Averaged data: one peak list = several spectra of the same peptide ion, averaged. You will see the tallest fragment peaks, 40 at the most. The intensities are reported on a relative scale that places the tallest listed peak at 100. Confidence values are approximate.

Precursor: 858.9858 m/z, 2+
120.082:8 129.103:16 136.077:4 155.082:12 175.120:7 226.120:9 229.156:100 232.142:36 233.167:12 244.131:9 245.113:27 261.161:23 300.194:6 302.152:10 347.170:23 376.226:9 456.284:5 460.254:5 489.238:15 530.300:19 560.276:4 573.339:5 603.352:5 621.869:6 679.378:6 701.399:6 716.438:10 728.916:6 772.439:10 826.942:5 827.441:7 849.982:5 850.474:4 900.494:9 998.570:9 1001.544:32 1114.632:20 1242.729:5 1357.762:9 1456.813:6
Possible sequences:
#1 IFVDKLTQAQLIN(+0.98)GR (0.99)
Molecular formula: C77H129N21O23
Theoretical neutral mass: 1715.9570 Da
Intensity explained: 53%
Protein match: Uncharacterized protein YaiL (yaiL, P51024)
Residues whose order the peaks leave open: I1-F2
Peak labels:
120.082 imm. F
175.120 y1
232.142 y2
233.167 a2
244.131 internal-DK
261.161 b2
347.170 y3
456.284 internal-VDKL
460.254 y4
573.339 y5
603.352 b5
621.869 y11^2+
679.378 y12^2+
701.399 y6
716.438 b6
728.916 y13^2+
772.439 y7
849.982 p-18^2+
850.474 p-17^2+
900.494 y8
998.570 b9-18
1001.544 y9
1114.632 y10
1242.729 y11
1357.762 y12
1456.813 y13

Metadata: This sample is of Escherichia coli origin. Precursor fragmentation: HCD.